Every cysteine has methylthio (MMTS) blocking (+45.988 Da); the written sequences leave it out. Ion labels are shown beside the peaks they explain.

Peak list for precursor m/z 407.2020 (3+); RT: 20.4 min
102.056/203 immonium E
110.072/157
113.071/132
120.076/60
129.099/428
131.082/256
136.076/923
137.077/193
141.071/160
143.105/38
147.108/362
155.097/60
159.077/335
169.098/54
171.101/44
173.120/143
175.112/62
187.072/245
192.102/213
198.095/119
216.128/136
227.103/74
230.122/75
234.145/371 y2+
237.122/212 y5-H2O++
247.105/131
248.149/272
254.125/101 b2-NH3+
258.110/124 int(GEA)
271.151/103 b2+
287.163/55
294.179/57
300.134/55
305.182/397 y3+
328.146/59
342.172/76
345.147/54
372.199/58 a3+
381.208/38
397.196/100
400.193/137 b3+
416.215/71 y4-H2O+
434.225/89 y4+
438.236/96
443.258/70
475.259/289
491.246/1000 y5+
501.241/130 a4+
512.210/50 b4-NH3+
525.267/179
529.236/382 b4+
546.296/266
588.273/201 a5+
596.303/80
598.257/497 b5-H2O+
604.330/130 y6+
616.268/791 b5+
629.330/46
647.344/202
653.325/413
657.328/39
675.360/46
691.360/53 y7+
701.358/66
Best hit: NREESLGEASK
Confidence: 0.99
Alternatives: -
Precursor error: +0.1 ppm | Matched intensity: 42% | Protein match: Spectrin beta chain (SPTBN1, A0A1D5PJY1) | Location: 1053-1063 | Species: Gallus gallus | Observed mass: 1218.584 Da | Residues the ladder does not order: N1-R2, S10-K11

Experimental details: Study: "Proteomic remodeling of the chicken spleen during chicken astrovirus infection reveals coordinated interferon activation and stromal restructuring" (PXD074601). Organism of origin: Gallus gallus. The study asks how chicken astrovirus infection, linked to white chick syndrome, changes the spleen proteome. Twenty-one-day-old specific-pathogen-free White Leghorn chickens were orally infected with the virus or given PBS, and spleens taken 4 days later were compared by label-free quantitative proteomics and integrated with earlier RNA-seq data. Conditions of this sample: strain: specific-pathogen-free White Leghorn; material: spleen; time: 4 days post-infection. The peptides result from digestion with trypsin. Acquisition instrument: Q Exactive.